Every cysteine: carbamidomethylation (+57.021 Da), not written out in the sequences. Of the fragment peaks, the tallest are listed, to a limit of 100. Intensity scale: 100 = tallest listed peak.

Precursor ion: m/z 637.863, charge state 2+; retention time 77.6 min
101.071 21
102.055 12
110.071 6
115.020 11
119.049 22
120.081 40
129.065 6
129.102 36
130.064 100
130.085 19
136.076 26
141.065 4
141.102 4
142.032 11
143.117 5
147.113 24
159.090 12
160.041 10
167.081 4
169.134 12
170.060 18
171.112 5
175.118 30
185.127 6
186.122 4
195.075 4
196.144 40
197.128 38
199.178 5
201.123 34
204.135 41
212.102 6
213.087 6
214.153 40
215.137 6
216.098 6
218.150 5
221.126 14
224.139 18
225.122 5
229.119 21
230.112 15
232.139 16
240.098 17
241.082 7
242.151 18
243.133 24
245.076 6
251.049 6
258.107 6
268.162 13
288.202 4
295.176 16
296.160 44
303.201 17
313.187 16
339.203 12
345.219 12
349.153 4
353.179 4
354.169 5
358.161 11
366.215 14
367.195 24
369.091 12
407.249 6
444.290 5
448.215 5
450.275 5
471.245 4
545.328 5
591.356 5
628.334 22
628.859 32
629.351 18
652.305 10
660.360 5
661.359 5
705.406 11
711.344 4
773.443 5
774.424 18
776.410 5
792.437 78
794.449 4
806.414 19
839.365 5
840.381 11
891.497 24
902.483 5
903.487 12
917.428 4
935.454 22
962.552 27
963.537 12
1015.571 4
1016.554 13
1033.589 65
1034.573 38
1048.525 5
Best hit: QLAAVSNFVIGR (prob. 99%)
Modifications: none | Elemental formula: C57H95N17O16 | Calculated mass: 1273.7143 Da | Explained intensity: 39% | Bond coverage: 10 of 11 | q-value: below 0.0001 | Protein's organism: Saccharomyces cerevisiae | Stretches of unproven order: Q1-L2
Matched peaks:
101.071: a1
120.081: immonium F
175.118: y1
214.153: a2
224.139: b2-H2O
225.122: b2-NH3
232.139: y2
242.151: b2
295.176: b3-H2O
296.160: b3-NH3
313.187: b3
345.219: y3
366.215: b4-H2O
367.195: b4-NH3
444.290: y4
448.215: int VSNF
591.356: y5
628.859: parent-H2O++
629.351: parent-NH3++
705.406: y6
774.424: y7-H2O
792.437: y7
891.497: y8
962.552: y9
1015.571: y10-H2O
1016.554: y10-NH3
1033.589: y10
Looks chimeric with: QELELDELVGK/2 at m/z 636.84, with y1 147.113, y2 204.135, b2 258.107, y3 303.201, y5 545.328, y7 773.443, y8 902.483

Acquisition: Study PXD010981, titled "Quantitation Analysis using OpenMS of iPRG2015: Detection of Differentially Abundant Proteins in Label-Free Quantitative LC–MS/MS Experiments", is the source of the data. The sample analysed here came from Saccharomyces cerevisiae. Proteolysis: trypsin. The measurements used Q Exactive as the mass spectrometer and HCD for fragmentation.